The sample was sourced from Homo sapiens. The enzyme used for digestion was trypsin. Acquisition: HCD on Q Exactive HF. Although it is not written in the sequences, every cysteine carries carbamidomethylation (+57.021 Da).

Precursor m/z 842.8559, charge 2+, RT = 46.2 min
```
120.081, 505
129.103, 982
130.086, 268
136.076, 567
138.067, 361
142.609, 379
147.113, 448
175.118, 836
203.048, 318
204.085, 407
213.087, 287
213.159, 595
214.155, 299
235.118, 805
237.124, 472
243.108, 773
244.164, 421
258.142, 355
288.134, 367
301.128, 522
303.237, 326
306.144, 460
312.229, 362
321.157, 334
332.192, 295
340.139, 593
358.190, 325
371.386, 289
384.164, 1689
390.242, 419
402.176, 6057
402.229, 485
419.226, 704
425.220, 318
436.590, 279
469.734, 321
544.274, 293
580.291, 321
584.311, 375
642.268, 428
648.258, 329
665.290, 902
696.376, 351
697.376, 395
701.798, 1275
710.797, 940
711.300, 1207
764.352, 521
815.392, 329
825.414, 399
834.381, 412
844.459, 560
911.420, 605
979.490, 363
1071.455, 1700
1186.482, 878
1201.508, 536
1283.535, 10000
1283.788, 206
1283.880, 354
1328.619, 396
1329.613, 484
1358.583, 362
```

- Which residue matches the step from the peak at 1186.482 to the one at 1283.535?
  Taking the difference yields 97.053, in agreement with proline (P), residue mass 97.053.

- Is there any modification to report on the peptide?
  None to report.

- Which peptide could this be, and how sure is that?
  TYHPDCFVCAVCR
Est. probability: 99%
Not ruled out: -

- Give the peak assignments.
  immonium F = 120.081 | immonium Y = 136.076 | y1 = 175.118 | int. PD = 213.087 | int. HP = 235.118 | a2 = 237.124 | int. YH = 301.128 | b3-H2O = 384.164 | b3 = 402.176 | y10++ = 642.268 | y5-NH3 = 648.258 | y5 = 665.290 | y11-H2O++ = 701.798 | y11++ = 710.797 | y11++ M+1 = 711.300 | y6 = 764.352 | y7 = 911.420 | y8 = 1071.455 | y9 = 1186.482 | y10 = 1283.535

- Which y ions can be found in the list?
  y1, y5, y6, y7, y8, y9, y10 and y11.

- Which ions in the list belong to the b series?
  b3.